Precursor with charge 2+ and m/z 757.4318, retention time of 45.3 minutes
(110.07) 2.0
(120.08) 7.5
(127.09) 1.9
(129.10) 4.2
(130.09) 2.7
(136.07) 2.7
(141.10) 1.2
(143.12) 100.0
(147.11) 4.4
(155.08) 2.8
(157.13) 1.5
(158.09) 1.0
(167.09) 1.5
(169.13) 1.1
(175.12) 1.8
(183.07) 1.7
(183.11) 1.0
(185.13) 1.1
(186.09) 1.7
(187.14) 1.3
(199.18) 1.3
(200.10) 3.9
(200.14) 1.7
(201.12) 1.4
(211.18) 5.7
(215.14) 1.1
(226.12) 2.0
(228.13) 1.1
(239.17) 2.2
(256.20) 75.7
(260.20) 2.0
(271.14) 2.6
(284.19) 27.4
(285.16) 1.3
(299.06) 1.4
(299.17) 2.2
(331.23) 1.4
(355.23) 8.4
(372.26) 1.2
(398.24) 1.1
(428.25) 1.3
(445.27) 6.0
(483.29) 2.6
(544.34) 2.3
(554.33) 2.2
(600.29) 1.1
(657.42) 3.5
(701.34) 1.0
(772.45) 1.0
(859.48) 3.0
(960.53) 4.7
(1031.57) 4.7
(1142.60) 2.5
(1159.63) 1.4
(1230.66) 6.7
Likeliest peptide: (cam)-ILAQATSDLVNAIK
Certainty: fair
Observed mass: 1512.849 Da
Ions assigned: [(129.10, "y1-H2O"), (130.09, "y1-NH3"), (143.12, "a1"), (147.11, "y1"), (157.13, "internal LA-CO"), (158.09, "internal NA-CO"), (185.13, "internal LA"), (186.09, "internal NA"), (200.10, "internal AQ"), (256.20, "a2"), (260.20, "y2"), (271.14, "internal AQA"), (284.19, "b2"), (285.16, "internal VNA"), (299.17, "internal NAI"), (331.23, "y3"), (355.23, "b3"), (398.24, "internal LVNA"), (428.25, "y4-NH3"), (445.27, "y4"), (483.29, "b4"), (544.34, "y5"), (554.33, "b5"), (657.42, "y6"), (772.45, "y7"), (859.48, "y8"), (960.53, "y9"), (1031.57, "y10"), (1142.60, "y11-NH3"), (1159.63, "y11"), (1230.66, "y12")]

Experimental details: Sample details: genotype: wild type. The protease here was trypsin. Fragmented by HCD.